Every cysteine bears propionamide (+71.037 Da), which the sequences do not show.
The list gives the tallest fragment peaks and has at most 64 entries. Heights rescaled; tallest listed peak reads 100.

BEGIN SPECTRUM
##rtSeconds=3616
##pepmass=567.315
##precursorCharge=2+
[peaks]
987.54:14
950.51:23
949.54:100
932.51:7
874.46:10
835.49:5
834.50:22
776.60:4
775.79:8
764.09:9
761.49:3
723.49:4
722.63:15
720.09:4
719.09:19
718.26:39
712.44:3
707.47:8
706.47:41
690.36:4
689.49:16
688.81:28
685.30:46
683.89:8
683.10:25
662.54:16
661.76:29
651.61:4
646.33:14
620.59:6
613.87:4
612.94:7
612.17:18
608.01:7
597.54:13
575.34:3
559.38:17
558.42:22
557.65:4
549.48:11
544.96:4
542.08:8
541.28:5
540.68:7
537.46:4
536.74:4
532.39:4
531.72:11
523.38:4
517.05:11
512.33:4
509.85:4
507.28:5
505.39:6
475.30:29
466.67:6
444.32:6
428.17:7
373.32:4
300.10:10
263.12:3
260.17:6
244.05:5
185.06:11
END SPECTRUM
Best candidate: ALDQFDALLK, 99%
Calculated monoisotopic mass: 1132.6128 Da
Intensity explained: 46%
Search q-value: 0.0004
Precursor neutral mass: 1132.615 Da
Peak annotations: b(2) = 185.06; y(2) = 260.17; b(3) = 300.10; y(3) = 373.32; b(4) = 428.17; y(4) = 444.32; y(8)++ = 475.30; y(5)-H2O = 541.28; parent-H2O++ = 558.42; y(5) = 559.38; b(5) = 575.34; y(6)-NH3 = 689.49; b(6) = 690.36; y(6) = 706.47; y(6) isotope = 707.47; b(7) = 761.49; y(7) = 834.50; y(7) isotope = 835.49; b(8) = 874.46; y(8)-NH3 = 932.51; y(8) = 949.54; y(8) isotope = 950.51; b(9) = 987.54

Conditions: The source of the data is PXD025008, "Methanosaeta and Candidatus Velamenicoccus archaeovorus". The sample: run type: fraction series; organism: Methanosaeta and Candidatus Velamenicoccus archaeovorus (enrichment culture); material: cells; medium: methanogenic medium with limonene as carbon source; extract: 10 000 S pellet (10kS cells); fraction: gel slice 04. The peptides result from digestion with trypsin. Recorded with CID fragmentation (instrument: LTQ Orbitrap Velos). Expect fragment mass errors of up to 0.5 m/z.